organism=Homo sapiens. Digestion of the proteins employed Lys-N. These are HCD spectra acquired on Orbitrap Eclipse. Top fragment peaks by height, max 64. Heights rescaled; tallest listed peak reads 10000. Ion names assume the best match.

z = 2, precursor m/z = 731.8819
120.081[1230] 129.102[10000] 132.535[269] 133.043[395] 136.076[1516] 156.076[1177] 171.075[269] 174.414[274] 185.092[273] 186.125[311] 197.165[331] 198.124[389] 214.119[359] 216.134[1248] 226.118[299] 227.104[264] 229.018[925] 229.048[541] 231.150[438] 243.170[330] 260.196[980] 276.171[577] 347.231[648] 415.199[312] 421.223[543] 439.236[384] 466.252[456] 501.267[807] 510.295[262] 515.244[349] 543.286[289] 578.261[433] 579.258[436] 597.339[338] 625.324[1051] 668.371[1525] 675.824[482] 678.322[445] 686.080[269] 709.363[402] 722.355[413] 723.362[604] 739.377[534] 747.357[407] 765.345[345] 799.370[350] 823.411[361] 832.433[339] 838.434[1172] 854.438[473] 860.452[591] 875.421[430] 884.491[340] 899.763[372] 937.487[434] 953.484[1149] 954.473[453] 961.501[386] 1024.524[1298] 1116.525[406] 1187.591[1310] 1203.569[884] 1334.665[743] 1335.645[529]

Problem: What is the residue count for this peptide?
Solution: Number of residues: 12.

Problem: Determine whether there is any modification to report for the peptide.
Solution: Negative.

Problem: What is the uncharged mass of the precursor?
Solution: 1461.749 Da, from (m/z − 1.00728) × 2.

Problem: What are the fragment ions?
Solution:
m/z 260.196: y2
m/z 347.231: y3
m/z 510.295: y4
m/z 937.487: y8
m/z 1024.524: y9
m/z 1187.591: y10
m/z 1334.665: y11
m/z 276.171: b2
m/z 439.236: b3
m/z 625.324: b5
m/z 739.377: b6
m/z 838.434: b7
m/z 953.484: b8
m/z 1116.525: b9
m/z 1203.569: b10
m/z 243.170: y2-NH3
m/z 421.223: b3-H2O
m/z 722.355: b6-NH3
m/z 597.339: a5
m/z 723.362: p-NH3++
m/z 120.081: imm. F
m/z 136.076: imm. Y

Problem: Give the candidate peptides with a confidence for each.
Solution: KFYSVNVDYSKL
Posterior probability: 0.99

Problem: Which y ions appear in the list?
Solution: y2, y3, y4, y8, y9, y10 and y11.